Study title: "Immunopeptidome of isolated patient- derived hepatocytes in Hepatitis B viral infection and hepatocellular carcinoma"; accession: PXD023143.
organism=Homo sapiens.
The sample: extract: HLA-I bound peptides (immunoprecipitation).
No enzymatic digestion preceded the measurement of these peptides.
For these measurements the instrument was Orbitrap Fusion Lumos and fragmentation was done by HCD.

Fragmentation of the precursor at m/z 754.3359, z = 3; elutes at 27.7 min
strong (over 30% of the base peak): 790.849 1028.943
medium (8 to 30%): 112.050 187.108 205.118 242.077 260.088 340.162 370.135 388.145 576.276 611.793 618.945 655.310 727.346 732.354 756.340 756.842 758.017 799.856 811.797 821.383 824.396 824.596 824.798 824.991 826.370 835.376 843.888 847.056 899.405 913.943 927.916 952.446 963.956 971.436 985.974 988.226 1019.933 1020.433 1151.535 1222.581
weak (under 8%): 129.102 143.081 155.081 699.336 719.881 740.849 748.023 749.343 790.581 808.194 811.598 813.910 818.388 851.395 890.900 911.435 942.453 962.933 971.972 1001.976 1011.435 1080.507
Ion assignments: 205.118 y2 +VS | 851.395 b8 | 952.446 b9 +T | 1080.507 b10 +Q | 1151.535 b11 +A | 576.276 b11 2+ | 1222.581 b12 +A | 611.793 b12 2+ | 655.310 b13 2+ +S | 756.340 b15 2+ +SD | 799.856 b16 2+ +S | 835.376 b17 2+ +A | 899.405 b18 2+ +Q | 927.916 b19 2+ +G | 971.436 b20 2+ +S | 1028.943 b21 2+ +D | 187.108 y2-H2O | 790.849 b16-H2O 2+ | 826.370 b17-H2O 2+ | 890.900 b18-NH3 2+ | 1019.933 b21-H2O 2+ | 1020.433 b21-NH3 2+ | 143.081 internal-AA | 242.077 internal-GSD-H2O | 260.088 internal-GSD | 388.145 internal-QGSD | 756.842 b15 2+ isotope
Rank 1: SDRKGGSYTQAASSDSAQGSDVS (prob. 0.99)
Formula: C88H141N29O41
Theoretical neutral mass: 2259.9840 Da
Matched intensity: 60%
Cleavages seen: 13 of 22
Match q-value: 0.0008
From protein: HLA class I histocompatibility antigen, A alpha chain (HLA-A, P04439)